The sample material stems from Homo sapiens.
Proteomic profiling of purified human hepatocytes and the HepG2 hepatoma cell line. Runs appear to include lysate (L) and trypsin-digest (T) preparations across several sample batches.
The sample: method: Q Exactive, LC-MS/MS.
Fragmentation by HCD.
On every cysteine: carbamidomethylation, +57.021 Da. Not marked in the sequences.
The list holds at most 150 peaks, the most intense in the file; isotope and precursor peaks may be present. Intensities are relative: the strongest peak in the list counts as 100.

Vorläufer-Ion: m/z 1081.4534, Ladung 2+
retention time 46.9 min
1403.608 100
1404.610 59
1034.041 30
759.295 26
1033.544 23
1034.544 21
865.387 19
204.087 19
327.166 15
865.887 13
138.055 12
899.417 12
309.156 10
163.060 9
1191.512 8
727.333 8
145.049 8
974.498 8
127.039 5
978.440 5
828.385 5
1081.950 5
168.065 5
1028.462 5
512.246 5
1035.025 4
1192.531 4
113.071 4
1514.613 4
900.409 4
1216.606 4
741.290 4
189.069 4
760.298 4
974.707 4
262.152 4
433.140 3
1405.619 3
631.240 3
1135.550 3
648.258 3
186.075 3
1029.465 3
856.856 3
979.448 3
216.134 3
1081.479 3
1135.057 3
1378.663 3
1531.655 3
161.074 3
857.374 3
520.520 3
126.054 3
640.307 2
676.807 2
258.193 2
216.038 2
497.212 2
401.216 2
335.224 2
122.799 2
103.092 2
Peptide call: GMEDPTQPDYEATSQSYSR
P(correct): 0.99
Not ruled out: none
Modified residues: none | Calculated monoisotopic mass: 2160.8906 Da | Precursor mass error: +0.8 ppm | Intensity explained: 58% | Backbone bonds with an ion: 12 of 18 | Species: Homo sapiens | Measured neutral mass: 2160.892 Da
Fragment ions: y2 262.152; y4 512.246; y5 640.307; y6 727.333; y7 828.385; y8 899.417; y9 1028.462; y10 1191.512; y12 1403.608; y13 1531.655; y15^2 865.387; b2 189.069; b4 433.140; b6 631.240; b7 759.295; b7-H2O 741.290; a2 161.074; internal-PTQ-H2O 309.156; internal-PTQ 327.166; b7+i 760.298; y15^2+i 865.887; y9+i 1029.465; y12+i 1404.610; y12+2i 1405.619